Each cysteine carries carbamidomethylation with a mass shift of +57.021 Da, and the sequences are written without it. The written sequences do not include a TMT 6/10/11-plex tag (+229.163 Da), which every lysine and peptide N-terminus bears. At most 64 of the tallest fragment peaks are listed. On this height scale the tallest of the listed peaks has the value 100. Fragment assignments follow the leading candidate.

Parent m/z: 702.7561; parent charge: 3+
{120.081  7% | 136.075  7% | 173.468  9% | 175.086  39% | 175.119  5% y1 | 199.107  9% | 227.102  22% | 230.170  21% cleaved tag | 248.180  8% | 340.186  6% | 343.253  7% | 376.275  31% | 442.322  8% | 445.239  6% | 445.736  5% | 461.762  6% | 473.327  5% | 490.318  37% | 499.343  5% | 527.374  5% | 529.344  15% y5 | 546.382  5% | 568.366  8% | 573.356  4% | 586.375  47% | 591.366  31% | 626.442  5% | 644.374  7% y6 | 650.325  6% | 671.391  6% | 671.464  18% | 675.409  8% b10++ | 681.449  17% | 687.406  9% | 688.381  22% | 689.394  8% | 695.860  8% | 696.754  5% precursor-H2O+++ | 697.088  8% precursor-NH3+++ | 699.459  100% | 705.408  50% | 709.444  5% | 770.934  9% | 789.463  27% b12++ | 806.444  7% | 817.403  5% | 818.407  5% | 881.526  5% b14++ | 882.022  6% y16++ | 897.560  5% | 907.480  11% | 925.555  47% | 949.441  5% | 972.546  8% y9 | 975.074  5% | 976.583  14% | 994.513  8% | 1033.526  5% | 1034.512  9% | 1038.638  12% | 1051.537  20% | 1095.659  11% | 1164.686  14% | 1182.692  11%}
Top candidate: NIRPLPTLSQIDIALGR
P(correct): 90%
Next best: -
Modifications: only the fixed ones
Elemental formula: C91[13C]4H165N26[15N]O26
Theoretical neutral mass: 2105.2524 Da
From protein: Putative pyridoxal phosphate binding protein (CTHT_0039310, G0S3Y4)
Taxon: Chaetomium thermophilum

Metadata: Source species: Thermochaetoides thermophila. Digestion was done with trypsin. Acquisition details: instrument Q Exactive Plus, fragmentation HCD.